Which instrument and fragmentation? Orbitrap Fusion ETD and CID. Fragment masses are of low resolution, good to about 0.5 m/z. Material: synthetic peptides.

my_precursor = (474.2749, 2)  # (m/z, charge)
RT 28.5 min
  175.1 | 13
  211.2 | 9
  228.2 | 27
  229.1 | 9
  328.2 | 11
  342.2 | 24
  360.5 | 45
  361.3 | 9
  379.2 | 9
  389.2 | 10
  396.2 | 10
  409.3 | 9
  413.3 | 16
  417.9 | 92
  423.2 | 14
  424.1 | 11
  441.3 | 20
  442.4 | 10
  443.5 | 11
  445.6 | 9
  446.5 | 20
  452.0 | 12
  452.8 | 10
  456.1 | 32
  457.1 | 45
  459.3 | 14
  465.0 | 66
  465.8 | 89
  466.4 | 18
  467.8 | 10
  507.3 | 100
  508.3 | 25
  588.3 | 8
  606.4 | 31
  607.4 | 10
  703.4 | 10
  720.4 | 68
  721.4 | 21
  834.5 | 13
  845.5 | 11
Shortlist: {"INNVFGKR": "secure"}
Modified residues: none
Elemental formula: C42H70N14O11
Calculated mass: 946.5348 Da
Explained intensity: 56%
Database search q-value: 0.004
Peptide ends: one end was not made by the enzyme
Assigned peaks:
  175.1 y1
  507.3 y4
  606.4 y5
  720.4 y6
  834.5 y7
  417.9 y7 2+
  228.2 b2
  342.2 b3
  441.3 b4
  588.3 b5
  703.4 y6-NH3
  211.2 b2-NH3
  413.3 a4
  465.0 precursor-H2O 2+
  508.3 y4 isotope
  607.4 y5 isotope
  721.4 y6 isotope